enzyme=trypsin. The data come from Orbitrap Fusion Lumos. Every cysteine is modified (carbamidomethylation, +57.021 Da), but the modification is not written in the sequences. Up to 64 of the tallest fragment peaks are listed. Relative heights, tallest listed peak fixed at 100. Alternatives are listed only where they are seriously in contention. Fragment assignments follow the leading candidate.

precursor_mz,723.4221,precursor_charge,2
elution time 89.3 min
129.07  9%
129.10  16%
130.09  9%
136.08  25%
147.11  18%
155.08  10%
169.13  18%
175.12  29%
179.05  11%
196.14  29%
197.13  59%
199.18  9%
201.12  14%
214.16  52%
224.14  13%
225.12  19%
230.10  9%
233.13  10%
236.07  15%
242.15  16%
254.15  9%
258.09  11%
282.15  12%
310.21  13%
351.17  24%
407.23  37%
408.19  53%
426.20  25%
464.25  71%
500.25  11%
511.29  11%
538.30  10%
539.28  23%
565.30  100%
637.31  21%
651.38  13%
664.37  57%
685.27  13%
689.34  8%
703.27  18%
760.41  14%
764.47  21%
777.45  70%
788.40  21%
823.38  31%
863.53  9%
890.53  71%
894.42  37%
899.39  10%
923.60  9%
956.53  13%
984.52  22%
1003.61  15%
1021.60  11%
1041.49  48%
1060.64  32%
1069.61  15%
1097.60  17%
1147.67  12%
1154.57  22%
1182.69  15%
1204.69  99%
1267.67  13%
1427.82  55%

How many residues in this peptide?
It has 14 residues.

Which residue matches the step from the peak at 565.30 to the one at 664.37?
The observed gap, 99.07, agrees with the residue mass of valine (V), 99.07.

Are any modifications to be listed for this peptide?
No, none to report.

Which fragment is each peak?
147.11: y1
407.23: y3
464.25: y4
565.30: y5
664.37: y6
777.45: y7
890.53: y8
1003.61: y9
1060.64: y10
1147.67: y11
1204.69: y12
242.15: b2
129.10: y1-H2O
130.09: y1-NH3
224.14: b2-H2O
225.12: b2-NH3
282.15: b3-NH3
426.20: b5-NH3
538.30: b6-H2O
539.28: b6-NH3
651.38: b7-H2O
764.47: b8-H2O
863.53: b9-H2O
1021.60: b11-H2O
214.16: a2
155.08: int(GP)
201.12: int(VT)
136.08: Imm-Y

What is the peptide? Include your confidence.
QLGSGLLLVTGPYK
Estimated probability: 99%

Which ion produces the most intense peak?
That peak, m/z 565.30, is y5: the last 5 residues (TGPYK), charge 1+.

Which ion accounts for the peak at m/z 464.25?
The peak at m/z 464.25 belongs to y4, i.e. the last 4 residues (GPYK), charge 1+.

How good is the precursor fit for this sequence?
Error +0.5 ppm vs. calculated m/z 723.4218.